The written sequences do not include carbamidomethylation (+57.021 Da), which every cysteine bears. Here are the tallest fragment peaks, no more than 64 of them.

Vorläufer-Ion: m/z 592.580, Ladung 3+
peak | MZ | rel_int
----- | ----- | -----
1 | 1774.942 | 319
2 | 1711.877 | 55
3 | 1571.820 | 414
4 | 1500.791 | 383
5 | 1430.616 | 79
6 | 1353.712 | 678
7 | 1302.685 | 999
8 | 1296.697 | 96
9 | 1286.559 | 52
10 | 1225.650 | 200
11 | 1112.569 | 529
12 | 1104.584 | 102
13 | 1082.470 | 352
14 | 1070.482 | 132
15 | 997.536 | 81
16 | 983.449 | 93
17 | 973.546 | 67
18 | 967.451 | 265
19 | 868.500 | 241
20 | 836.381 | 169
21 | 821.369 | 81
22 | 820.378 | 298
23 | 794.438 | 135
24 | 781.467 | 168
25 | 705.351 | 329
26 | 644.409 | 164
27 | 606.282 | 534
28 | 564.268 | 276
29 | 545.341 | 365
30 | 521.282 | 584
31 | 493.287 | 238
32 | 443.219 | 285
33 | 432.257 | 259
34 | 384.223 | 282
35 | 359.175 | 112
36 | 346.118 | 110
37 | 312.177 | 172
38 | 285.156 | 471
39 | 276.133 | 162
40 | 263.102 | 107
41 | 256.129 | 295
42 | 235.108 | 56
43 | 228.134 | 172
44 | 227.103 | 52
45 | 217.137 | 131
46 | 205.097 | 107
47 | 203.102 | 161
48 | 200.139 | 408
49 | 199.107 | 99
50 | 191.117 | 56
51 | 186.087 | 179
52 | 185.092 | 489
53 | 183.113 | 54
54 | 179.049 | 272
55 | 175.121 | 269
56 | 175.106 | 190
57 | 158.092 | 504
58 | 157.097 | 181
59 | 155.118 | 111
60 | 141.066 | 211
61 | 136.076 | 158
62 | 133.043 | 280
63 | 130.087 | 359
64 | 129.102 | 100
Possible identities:
1. NACGSGFDFDVYMHR - 0.99
Share of listed intensity explained: 25%
Cleavages seen: 11 of 14
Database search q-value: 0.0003
Protein match: NADH dehydrogenase [ubiquinone] flavoprotein 1, mitochondrial (NEMVEDRAFT_v1g181539, A7RST7)
Location: 196-210
Neutral mass: 1774.718 Da
Order not shown by the fragments: N1-A2, G4-S5, G6-F7
Annotation: 133.043 [imm C(cam)] | 136.076 [imm Y] | 158.092 [a2] | 175.121 [y1] | 186.087 [b2] | 312.177 [y2] | 346.118 [b3] | 443.219 [y3] | 606.282 [y4] | 705.351 [y5] | 820.378 [y6] | 967.451 [y7] | 1082.470 [y8] | 1286.559 [y10] | 1430.616 [y12]

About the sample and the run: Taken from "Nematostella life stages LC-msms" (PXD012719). Source organism: Nematostella vectensis. Digestion enzyme: trypsin. Instrument = Q Exactive. Note that fragments of known charge are reported as if singly charged.